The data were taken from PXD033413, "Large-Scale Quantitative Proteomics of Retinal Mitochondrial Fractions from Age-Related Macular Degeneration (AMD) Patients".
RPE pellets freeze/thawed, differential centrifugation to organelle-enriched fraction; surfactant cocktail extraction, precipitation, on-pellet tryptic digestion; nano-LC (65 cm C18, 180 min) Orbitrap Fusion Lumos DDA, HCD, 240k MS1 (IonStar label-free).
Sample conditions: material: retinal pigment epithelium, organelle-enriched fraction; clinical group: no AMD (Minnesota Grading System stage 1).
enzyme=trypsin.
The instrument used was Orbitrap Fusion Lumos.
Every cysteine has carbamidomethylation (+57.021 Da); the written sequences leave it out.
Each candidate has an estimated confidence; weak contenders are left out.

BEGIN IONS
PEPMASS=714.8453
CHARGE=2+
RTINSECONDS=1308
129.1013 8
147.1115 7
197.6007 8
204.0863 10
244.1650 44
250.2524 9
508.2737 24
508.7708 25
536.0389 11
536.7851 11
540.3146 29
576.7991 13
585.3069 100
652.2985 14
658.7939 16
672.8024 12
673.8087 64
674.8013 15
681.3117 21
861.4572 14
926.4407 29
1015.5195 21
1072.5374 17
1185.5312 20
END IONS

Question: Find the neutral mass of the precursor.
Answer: 1427.676 Da = 2 × (m/z − 1.00728).

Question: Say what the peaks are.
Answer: 129.1013 [y1-H2O+], 147.1115 [y1+], 244.1650 [y2+], 508.2737 [y10++], 508.7708 [y10++ 13C], 536.7851 [y11++], 540.3146 [y5+], 576.7991 [y12-NH3++], 585.3069 [y12++], 861.4572 [y8+], 1015.5195 [y10+], 1072.5374 [y11+], 1185.5312 [b13+]

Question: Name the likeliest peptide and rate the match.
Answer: SGDPGPGPSHPAQPK (very high)

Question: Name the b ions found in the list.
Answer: b13.